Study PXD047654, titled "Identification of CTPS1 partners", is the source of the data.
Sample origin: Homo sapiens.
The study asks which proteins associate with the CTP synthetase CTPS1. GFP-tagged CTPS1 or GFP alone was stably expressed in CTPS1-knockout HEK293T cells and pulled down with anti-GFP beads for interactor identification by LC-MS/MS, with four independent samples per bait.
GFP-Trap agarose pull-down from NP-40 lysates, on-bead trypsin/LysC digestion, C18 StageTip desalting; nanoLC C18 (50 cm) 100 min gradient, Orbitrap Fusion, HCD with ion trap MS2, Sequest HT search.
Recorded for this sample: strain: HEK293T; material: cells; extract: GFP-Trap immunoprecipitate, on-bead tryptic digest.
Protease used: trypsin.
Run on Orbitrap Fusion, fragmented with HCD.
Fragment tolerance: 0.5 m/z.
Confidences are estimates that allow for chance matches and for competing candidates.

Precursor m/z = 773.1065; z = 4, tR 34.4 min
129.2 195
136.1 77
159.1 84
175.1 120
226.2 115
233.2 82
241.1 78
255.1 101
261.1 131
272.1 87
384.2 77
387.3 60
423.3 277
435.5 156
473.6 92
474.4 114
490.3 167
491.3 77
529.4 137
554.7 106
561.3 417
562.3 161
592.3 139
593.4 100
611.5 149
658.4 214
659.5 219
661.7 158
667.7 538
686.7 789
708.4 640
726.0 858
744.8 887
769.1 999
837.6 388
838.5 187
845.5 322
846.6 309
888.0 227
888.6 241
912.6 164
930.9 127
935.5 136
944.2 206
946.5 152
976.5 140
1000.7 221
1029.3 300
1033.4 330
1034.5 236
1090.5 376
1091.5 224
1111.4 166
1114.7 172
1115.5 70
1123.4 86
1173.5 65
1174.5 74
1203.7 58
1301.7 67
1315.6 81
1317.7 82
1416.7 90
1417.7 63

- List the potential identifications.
  1. DERQEDPYGPQTKEVNEQTHFASMPR [secure]

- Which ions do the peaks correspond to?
  175.1 y1
272.1 y2
490.3 y4
561.3 y5
708.4 y6
845.5 y7
423.3 y7(2+)
946.5 y8
1203.7 y10
1317.7 y11
659.5 y11(2+)
888.0 y15(2+)
1000.7 y17(2+)
667.7 y17(3+)
1029.3 y18(2+)
686.7 y18(3+)
529.4 b4
658.4 b5
387.3 b6(2+)
1033.4 b8
1090.5 b9
1315.6 b11
944.2 b16(2+)
1123.4 b19(2+)
255.1 y2-17
384.2 b3-17
837.6 y14(2+) or b14(2+)
1416.7 y12 or b12
136.1 imm Y
562.3 y5+i
1034.5 b8+i
1091.5 b9+i

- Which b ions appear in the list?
  b4, b5, b6, b8, b9, b11, b16 and b19.

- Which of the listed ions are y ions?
  y1, y2, y4, y5, y6, y7, y8, y10, y11, y15, y17 and y18.